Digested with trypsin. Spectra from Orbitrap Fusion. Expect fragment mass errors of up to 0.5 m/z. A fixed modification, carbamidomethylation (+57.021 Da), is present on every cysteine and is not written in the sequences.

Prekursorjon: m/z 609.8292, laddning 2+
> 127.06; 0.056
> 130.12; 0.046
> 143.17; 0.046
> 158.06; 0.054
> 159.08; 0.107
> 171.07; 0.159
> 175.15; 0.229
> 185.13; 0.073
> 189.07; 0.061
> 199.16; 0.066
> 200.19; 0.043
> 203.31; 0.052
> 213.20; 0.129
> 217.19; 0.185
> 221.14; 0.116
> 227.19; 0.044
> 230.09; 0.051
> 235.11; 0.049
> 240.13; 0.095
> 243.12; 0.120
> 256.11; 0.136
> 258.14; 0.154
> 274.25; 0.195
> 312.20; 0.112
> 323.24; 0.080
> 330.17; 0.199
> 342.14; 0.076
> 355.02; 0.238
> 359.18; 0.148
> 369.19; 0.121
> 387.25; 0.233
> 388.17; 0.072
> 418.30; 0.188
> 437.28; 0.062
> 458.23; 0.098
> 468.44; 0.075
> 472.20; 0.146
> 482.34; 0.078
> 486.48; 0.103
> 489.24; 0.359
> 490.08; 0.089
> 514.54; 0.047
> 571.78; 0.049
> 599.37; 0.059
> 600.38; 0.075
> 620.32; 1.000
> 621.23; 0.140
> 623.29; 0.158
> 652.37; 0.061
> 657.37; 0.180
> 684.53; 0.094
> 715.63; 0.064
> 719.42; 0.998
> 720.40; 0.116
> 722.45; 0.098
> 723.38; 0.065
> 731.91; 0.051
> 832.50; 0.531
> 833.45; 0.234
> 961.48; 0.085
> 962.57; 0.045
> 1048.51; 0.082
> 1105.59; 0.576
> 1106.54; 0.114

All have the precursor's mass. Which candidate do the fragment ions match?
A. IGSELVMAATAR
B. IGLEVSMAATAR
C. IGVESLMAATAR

Best fit: A
Series b and y, matched ions: 13 for A, 9 for B and 9 for C.

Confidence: 99%
Matched peaks: 143.17 is a2 | 158.06 is y1-NH3 | 171.07 is b2 | 175.15 is y1 | 230.09 is a3 | 240.13 is b3-H2O | 258.14 is b3 | 330.17 is y3-NH3 | 359.18 is a4 | 369.19 is b4-H2O | 387.25 is b4 | 388.17 is b4 isotope | 418.30 is y4 | 482.34 is b5-H2O | 489.24 is y5 | 490.08 is y5 isotope | 599.37 is b6 | 620.32 is y6 | 621.23 is y6 isotope | 719.42 is y7 | 720.40 is y7 isotope | 832.50 is y8 | 833.45 is y8 isotope | 961.48 is y9 | 962.57 is y9 isotope | 1048.51 is y10 | 1105.59 is y11 | 1106.54 is y11 isotope